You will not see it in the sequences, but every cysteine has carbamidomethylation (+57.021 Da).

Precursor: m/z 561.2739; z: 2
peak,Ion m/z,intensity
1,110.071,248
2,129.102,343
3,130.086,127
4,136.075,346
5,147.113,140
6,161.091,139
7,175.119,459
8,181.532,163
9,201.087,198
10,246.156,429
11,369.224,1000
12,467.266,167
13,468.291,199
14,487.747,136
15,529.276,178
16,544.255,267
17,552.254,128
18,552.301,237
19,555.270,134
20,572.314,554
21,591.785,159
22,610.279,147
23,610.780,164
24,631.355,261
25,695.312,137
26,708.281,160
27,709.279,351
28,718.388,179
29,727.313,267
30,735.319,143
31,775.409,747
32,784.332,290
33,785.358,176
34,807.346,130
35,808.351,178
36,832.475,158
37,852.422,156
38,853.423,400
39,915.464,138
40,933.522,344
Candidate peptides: {"AAGM(+15.99)GSYVPPR": "99%"}
Modifications: oxidation on M4 | Share of listed intensity explained: 36% | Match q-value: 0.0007 | Taxon: Homo sapiens | Stretches of unproven order: A1-M4
Explained peaks: 175.119 y1 | 369.224 y3 | 468.291 y4 | 631.355 y5 | 718.388 y6 | 775.409 y7 | 915.464 y9-CH4SO | 735.319 b8-H2O | 529.276 precursor-CH4SO^2+ | 136.075 imm. Y

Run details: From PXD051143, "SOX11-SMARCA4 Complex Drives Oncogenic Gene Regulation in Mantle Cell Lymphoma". The sample material stems from Homo sapiens. The sample: strain: JVM2; material: nuclear protein extract; genotype: BioID2 only (control); treatment: doxycycline 0.1 ug/mL and biotin 50 uM; time: 24 h; extract: streptavidin pull-down of biotinylated proteins. Protease used: trypsin. MS instrument: Orbitrap Fusion Lumos | fragmentation: HCD.